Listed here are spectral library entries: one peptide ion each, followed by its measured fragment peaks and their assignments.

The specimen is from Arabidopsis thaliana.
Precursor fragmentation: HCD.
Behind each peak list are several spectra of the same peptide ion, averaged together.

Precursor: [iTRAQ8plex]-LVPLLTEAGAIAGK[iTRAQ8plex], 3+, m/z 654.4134
102.055 9 imm E
139.086 4
141.093 6
143.100 5
145.108 7
147.109 5
149.116 4
157.133 6
183.076 5
183.149 10 internal PL-CO
197.128 7 internal VP
201.184 23
203.102 4 internal TE-CO
203.183 13
205.190 7
211.144 11 internal PL
213.086 4 internal TE-H2O
219.194 14
221.194 9
223.201 6
231.097 8 internal TE
290.153 5
305.208 8 whole tag
307.710 15
324.227 4 internal PLL
361.189 5
364.252 4
390.298 6 a1
407.264 19
418.293 57 b1
420.794 5
451.314 13 y1
462.312 10
471.319 6
489.366 8 a2
508.337 24 y2
516.358 6
517.361 100 b2
526.833 7
579.373 21 y3
692.458 5 y4
699.504 5 a4
727.498 39 b4
840.581 15 b5
923.621 8 b6-H2O
Confidence in the match: 0.99

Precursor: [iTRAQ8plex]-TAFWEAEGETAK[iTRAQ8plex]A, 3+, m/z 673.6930
102.054 38 imm E
106.601 13
106.634 9
106.665 10
109.069 9
109.438 22
109.449 14
109.472 26
109.505 10
130.064 36
136.074 13
141.093 11
142.357 24
142.382 11
143.098 13
145.104 16
147.108 9
155.081 9
159.090 100 imm W
160.091 13 imm W+i
163.110 13
166.551 9
170.058 9
171.012 19
173.091 9
175.117 16
185.899 14
185.935 31
185.973 19
187.069 18
187.086 11
201.084 14
201.184 45
203.183 17
205.189 14
213.085 9
219.194 16
221.192 16
226.577 9
253.078 21
253.138 11
305.208 9 whole tag
316.128 9
362.229 10
364.335 15
364.434 48
364.535 15
388.247 11
406.255 22 b1
420.230 11
451.303 22
452.280 10
459.277 12 b2-H2O
477.289 56 b2
522.347 20 y2
542.812 12
569.425 22
596.364 30 a3
624.359 98 b3
625.348 11
810.435 26 b4
840.430 9
939.469 21 b5
1917.420 12
Confidence in the match: 0.99

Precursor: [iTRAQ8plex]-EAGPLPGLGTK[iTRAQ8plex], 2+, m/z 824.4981
109.460 20
109.475 17
136.076 9
139.087 11
141.093 19
141.102 9
143.100 21
145.101 25
145.108 23
147.108 10
149.117 8
155.081 16
157.096 9
159.103 11
161.111 10
163.110 11
171.068 11
172.107 9
175.118 14
201.184 100
203.183 46
205.190 25
219.194 35
221.193 11
223.200 8
240.171 10
268.164 10 internal GPL
304.226 9
305.210 16 whole tag
406.257 10 a1
418.293 33
434.252 82 b1
451.313 38 y1
505.289 24 b2
519.343 9
562.312 42 b3
609.380 13 y3
649.344 10
659.361 17 b4
718.474 16
744.457 27 a5
748.394 11
772.445 24 b5
876.542 27 y6
901.474 9
Confidence in the match: 0.99